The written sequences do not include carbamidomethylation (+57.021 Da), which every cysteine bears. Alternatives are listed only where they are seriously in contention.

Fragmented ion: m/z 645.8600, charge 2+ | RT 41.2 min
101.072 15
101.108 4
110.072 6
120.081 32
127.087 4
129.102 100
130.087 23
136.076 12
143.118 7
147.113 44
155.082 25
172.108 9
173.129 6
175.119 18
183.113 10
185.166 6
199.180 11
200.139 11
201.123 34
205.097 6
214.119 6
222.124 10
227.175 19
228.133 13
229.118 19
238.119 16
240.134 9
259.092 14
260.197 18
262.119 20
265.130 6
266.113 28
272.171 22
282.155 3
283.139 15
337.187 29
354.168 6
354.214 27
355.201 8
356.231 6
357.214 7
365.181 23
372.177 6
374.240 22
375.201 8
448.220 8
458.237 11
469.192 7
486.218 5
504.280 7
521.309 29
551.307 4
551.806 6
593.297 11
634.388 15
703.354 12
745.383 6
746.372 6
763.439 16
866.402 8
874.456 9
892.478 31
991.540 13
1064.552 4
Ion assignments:
  129.102 y1-H2O
  147.113 y1
  120.081 Imm-F
  892.478 y7
  521.309 y4
  130.087 y1-NH3
  272.171 a2
  374.240 y3
  260.197 y2
  763.439 y6
  101.072 Imm-Q
  283.139 b2-NH3
  634.388 y5
  991.540 y8
  172.108 b1
  375.201 IFN internal
  357.214 y3-NH3
  504.280 y4-NH3
  372.177 EEI internal
  354.168 EEI-H2O internal
  356.231 y3-H2O
  486.218 QVEE internal
  101.108 Imm-K
  282.155 b2-H2O
Candidates: {"[Carbamyl]-KQVEEIFNLK": 0.90}
Modified residues: carbamylation on the N-terminus
Molecular formula: C58H95N15O18
Source protein: General transcription factor II-I (GTF2I, P78347)
Organism: Homo sapiens
Observed mass: 1289.705 Da
Order not fixed by the main ion series: none

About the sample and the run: Origin (species): Homo sapiens. Sample conditions: material: lung tissue; clinical group: lung squamous cell carcinoma tumor; method: label-free LC-MS/MS, Q Exactive, basic reversed-phase fractionation; fraction: bRPLC fraction 09. Digestion of the proteins employed trypsin. MS/MS fragmentation: HCD.